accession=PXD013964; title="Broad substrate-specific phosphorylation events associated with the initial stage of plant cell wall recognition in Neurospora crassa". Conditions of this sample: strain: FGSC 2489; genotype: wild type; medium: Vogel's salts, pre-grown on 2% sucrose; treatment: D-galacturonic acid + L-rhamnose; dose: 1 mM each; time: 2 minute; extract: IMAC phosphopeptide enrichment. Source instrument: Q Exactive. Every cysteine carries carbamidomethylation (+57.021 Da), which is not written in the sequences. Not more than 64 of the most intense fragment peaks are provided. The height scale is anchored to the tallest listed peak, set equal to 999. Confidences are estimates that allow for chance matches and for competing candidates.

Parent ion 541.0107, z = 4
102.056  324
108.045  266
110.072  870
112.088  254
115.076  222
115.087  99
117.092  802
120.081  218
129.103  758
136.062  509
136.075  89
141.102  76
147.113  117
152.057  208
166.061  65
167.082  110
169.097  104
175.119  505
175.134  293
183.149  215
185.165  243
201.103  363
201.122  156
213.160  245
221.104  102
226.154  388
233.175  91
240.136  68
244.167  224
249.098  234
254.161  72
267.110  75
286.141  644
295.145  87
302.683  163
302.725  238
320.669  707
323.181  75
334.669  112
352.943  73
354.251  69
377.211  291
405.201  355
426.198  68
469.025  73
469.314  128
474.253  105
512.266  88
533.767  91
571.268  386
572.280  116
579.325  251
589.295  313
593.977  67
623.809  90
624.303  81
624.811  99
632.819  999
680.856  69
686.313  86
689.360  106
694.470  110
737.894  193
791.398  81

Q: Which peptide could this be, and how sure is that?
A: EHRPS[+79.9663]PISTERPDKFER
Estimated probability: 0.99
Competing matches: none in contention

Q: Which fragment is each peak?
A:
a1	102.056
imm(H)	110.072
imm(R-17)	112.088
imm(F)	120.081
y1	175.119
b2-18	249.098
b2	267.110
y2-18	286.141
b5-98(2+)	295.145
b3-18	405.201
y7(2+)	474.253
y4	579.325
y9(2+)	589.295
y10-18(2+)	623.809
y10-17(2+)	624.303
y10-17(2+) 13C	624.811
y10(2+)	632.819
y11-17(2+)	680.856
b6-98	686.313
y11(2+)	689.360
y12(2+)	737.894
y6	791.398

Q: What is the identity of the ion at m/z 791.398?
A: m/z 791.398 is due to y6, that is, the last 6 residues (PDKFER), charge 1+.

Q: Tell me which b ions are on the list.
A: b2.

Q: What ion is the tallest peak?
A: That's y10(2+) at m/z 632.819, in other words the last 10 residues (STERPDKFER), charge 2+.

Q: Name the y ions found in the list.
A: y1, y4, y6, y7, y9, y10, y11 and y12.